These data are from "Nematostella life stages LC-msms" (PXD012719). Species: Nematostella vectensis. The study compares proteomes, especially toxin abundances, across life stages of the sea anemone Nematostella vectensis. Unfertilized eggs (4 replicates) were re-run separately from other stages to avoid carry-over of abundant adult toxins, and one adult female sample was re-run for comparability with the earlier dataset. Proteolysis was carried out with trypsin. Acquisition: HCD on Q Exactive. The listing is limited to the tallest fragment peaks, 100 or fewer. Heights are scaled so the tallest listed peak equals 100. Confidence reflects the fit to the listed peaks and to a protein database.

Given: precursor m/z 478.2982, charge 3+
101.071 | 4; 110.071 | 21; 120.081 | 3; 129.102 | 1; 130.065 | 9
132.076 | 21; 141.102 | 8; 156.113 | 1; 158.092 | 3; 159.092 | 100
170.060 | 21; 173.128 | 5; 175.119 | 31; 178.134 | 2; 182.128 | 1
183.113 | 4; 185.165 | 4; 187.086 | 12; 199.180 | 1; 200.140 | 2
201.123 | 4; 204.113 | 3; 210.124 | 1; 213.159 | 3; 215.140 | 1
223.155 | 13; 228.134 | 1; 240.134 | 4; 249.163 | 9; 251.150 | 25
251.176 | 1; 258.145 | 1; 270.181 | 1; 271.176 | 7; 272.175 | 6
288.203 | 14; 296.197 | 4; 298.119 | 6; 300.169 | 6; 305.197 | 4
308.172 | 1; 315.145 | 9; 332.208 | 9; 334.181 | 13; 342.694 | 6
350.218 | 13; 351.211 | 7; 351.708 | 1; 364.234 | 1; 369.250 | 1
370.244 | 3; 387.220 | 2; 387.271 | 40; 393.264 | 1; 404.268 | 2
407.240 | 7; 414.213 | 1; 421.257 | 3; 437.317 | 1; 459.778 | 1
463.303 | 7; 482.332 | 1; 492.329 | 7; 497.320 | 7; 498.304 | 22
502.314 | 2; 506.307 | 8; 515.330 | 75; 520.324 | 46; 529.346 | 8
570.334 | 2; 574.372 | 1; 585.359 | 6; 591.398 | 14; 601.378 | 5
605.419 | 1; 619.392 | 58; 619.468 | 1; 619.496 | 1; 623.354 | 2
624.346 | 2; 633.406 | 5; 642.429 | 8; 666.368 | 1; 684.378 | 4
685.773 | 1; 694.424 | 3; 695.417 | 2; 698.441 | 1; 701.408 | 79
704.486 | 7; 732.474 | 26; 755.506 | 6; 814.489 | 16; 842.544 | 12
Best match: HLVLGVLWQVIR
Conf.: 99%
Also possible: none
Molecular formula: C69H113N19O14
Precursor error: +0.9 ppm
Explained intensity: 75%
Bond coverage: 10 of 11
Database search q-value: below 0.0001
Protein match: Uncharacterized protein (NEMVEDRAFT_v1g167354, A7S7E1)
Protein positions: 225-236
Organism: Nematostella vectensis
Precursor neutral mass: 1431.873 Da
Peak assignments:
- immonium W, 159.09
- y5, 701.41
- y4, 515.33
- b6, 619.39
- b5, 520.32
- y3, 387.27
- y1, 175.12
- b7, 732.47
- b2, 251.15
- y4-NH3, 498.30
- immonium H, 110.07
- y6, 814.49
- a6, 591.40
- y2, 288.20
- b3, 350.22
- a2, 223.16
- int(WQ), 315.15
- b3-H2O, 332.21
- b4, 463.30
- y4-H2O, 497.32
- a5, 492.33
- y5 2+, 351.21
- a7, 704.49
- y2-NH3, 271.18
- int(LW-CO), 272.18
- y5-NH3 2+, 342.69
- int(LW), 300.17
- b6-H2O, 601.38
- y5-NH3, 684.38
- int(LV-CO), 185.17
- immonium Q, 101.07
- y1-NH3, 158.09
- int(LV), 213.16
- y3-NH3, 370.24
- b5-H2O, 502.31
- int(QV-CO), 200.14
- int(VLG), 270.18
- int(WQV), 414.21
- int(VLGV), 369.25
- b8 2+, 459.78
- int(QV), 228.13